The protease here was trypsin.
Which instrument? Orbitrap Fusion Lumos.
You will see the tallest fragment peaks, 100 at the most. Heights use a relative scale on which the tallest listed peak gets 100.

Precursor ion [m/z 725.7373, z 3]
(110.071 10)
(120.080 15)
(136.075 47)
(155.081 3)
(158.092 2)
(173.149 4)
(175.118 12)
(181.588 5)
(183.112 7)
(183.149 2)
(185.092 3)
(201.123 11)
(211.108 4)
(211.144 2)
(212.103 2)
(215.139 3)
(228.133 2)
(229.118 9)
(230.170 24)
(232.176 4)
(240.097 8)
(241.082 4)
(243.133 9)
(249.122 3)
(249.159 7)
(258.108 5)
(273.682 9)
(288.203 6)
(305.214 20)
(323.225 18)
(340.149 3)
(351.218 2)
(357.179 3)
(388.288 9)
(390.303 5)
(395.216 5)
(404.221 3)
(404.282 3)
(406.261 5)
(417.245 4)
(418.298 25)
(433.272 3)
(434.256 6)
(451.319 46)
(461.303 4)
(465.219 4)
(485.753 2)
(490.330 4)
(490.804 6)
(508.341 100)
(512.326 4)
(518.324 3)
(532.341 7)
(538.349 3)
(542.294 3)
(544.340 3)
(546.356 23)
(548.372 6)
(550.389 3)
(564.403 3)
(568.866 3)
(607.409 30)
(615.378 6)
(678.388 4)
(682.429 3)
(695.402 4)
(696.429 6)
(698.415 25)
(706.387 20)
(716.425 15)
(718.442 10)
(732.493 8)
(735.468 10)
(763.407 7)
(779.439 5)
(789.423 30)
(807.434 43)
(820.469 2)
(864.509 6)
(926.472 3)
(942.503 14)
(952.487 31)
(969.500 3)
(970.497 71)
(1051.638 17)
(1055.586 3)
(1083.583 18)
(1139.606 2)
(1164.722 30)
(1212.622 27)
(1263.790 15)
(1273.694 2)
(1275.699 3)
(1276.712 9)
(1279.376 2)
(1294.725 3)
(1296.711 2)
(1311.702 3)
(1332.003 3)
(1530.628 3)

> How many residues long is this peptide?
The peptide is 13 residues long.

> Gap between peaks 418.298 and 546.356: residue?
The gap equals 128.058 and corresponds to glutamine (Q), which has a residue mass of 128.059.

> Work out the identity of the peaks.
451.319 (y1); 508.341 (y2); 607.409 (y3); 735.468 (y4); 864.509 (y5); 418.298 (b1); 546.356 (b2); 706.387 (b3); 807.434 (b4); 970.497 (b5); 1083.583 (b6); 1212.622 (b7); 1311.702 (b8); 490.330 (y2-H2O); 718.442 (y4-NH3); 789.423 (b4-H2O); 952.487 (b5-H2O); 390.303 (a1); 678.388 (a3); 779.439 (a4); 942.503 (a5); 1055.586 (a6); 201.123 (internal EV-CO); 211.108 (internal EV-H2O); 215.139 (internal IE-CO); 228.133 (internal QV); 229.118 (internal EV); 240.097 (internal EQ-H2O); 243.133 (internal IE); 258.108 (internal EQ); 357.179 (internal VEQ); 136.075 (imm. Y); 305.214 (tag ion)

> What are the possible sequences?
1. [TMTpro]-LQC[Carbamidomethyl]TYIEVEQVGK[TMTpro]	very high